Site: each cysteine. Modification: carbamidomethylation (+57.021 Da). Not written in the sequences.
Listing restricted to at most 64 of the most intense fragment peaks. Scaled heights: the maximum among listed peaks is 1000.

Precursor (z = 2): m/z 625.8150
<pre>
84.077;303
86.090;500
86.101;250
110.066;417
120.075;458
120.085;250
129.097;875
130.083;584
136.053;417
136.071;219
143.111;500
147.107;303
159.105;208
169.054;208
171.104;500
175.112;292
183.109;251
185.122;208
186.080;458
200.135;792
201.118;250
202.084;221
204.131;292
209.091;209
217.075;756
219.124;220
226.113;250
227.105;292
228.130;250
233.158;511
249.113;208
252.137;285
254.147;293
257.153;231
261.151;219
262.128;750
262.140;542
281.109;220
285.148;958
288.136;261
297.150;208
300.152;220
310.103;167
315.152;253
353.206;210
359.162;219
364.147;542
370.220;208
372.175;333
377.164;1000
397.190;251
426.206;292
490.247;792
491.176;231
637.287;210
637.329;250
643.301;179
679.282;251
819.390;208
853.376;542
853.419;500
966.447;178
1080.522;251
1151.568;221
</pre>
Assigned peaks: {"y2": 262.140, "y3": 377.164, "y4": 490.247, "y5": 637.329, "y9": 1080.522, "y10": 1151.568, "y3-H2O": 359.162}
Proposed sequence: VANISEFLDDK
Estimated confidence: good
Molecular formula: C55H87N13O20 | Share of listed intensity explained: 14% | Bonds covered: 6 of 10 | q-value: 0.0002 | Protein match: Lipoate-protein ligase LplJ (lplJ, O07608) | Position in protein: 182-192 | Protein's organism: Bacillus subtilis | Measured neutral mass: 1249.615 Da | Residues the ladder does not order: N3-E6, D10-K11

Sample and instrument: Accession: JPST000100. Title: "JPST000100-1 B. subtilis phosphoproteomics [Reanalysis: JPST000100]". The sample material stems from Bacillus subtilis. Sample conditions: extract: phosphopeptide enrichment. The sample was digested using trypsin. The peptides were measured on TripleTOF 5600.